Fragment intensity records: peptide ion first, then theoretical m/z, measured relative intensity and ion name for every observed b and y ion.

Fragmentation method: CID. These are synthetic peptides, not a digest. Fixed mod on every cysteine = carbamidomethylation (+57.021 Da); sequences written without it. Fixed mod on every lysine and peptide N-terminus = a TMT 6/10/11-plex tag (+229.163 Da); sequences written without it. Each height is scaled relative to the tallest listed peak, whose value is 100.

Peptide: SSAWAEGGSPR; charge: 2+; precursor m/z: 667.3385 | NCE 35
- m=272.172;h=6 <y2>
- m=317.202;h=13 <b1>
- m=359.204;h=2 <y3>
- m=404.234;h=14 <b2>
- m=416.225;h=2 <y4>
- m=473.247;h=100 <y5>
- m=475.271;h=30 <b3>
- m=602.289;h=11 <y6>
- m=661.351;h=14 <b4>
- m=673.326;h=10 <y7>
- m=732.388;h=31 <b5>
- m=859.406;h=36 <y8>
- m=861.430;h=86 <b6>
- m=918.452;h=8 <b7>
- m=930.443;h=13 <y9>
- m=975.473;h=11 <b8>
- m=1017.475;h=21 <y10>
- m=1062.505;h=35 <b9>
- m=1159.558;h=6 <b10>

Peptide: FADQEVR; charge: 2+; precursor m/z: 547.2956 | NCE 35
- m=175.119;h=10 <y1>
- m=274.187;h=70 <y2>
- m=377.239;h=7 <b1>
- m=448.276;h=6 <b2>
- m=531.289;h=89 <y4>
- m=563.303;h=100 <b3>
- m=646.315;h=2 <y5>
- m=691.361;h=10 <b4>
- m=717.353;h=8 <y6>
- m=820.404;h=91 <b5>
- m=919.472;h=16 <b6>

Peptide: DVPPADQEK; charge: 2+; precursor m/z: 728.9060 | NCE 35
- m=345.197;h=52 <b1>
- m=376.276;h=13 <y1>
- m=444.266;h=57 <b2>
- m=458.750;h=4 <y6++>
- m=505.318;h=3 <y2>
- m=507.277;h=28 <y7++>
- m=541.318;h=4 <b3>
- m=556.811;h=3 <y8++>
- m=633.377;h=55 <y3>
- m=638.371;h=2 <b4>
- m=709.408;h=4 <b5>
- m=748.404;h=4 <y4>
- m=819.441;h=4 <y5>
- m=824.435;h=48 <b6>
- m=916.494;h=12 <y6>
- m=952.494;h=2 <b7>
- m=1013.547;h=100 <y7>
- m=1081.536;h=8 <b8>
- m=1112.615;h=15 <y8>

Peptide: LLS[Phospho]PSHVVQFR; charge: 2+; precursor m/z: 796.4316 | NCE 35
- m=322.187;h=1 <y2>
- m=343.254;h=14 <b1>
- m=450.246;h=4 <y3>
- m=456.338;h=13 <b2>
- m=472.744;h=2 <b6++>
- m=549.314;h=10 <y4>
- m=623.337;h=1 <b3>
- m=625.308;h=2 <y10++>
- m=635.842;h=2 <b9++>
- m=648.383;h=8 <y5>
- m=709.376;h=4 <b10++>
- m=720.389;h=2 <b4>
- m=785.442;h=8 <y6>
- m=872.474;h=2 <y7>
- m=944.480;h=2 <b6>
- m=969.526;h=100 <y8>
- m=1043.549;h=4 <b7>
- m=1136.525;h=5 <y9>
- m=1142.617;h=5 <b8>
- m=1249.609;h=5 <y10>
- m=1270.676;h=2 <b9>
- m=1417.744;h=4 <b10>

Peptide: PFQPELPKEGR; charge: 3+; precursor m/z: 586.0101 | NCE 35
- m=175.119;h=2 <y1>
- m=232.140;h=21 <y2>
- m=359.724;h=2 <y4++>
- m=361.183;h=1 <y3>
- m=408.250;h=12 <y5++>
- m=464.793;h=100 <y6++>
- m=474.291;h=11 <b2>
- m=529.314;h=2 <y7++>
- m=577.840;h=10 <y8++>
- m=602.350;h=33 <b3>
- m=641.869;h=5 <y9++>
- m=698.424;h=13 <b8++>
- m=699.403;h=5 <b4>
- m=715.404;h=4 <y10++>
- m=718.441;h=1 <y4>
- m=762.945;h=79 <b9++>
- m=791.456;h=28 <b10++>
- m=815.494;h=16 <y5>
- m=828.445;h=44 <b5>
- m=928.578;h=4 <y6>
- m=941.529;h=8 <b6>
- m=1154.673;h=13 <y8>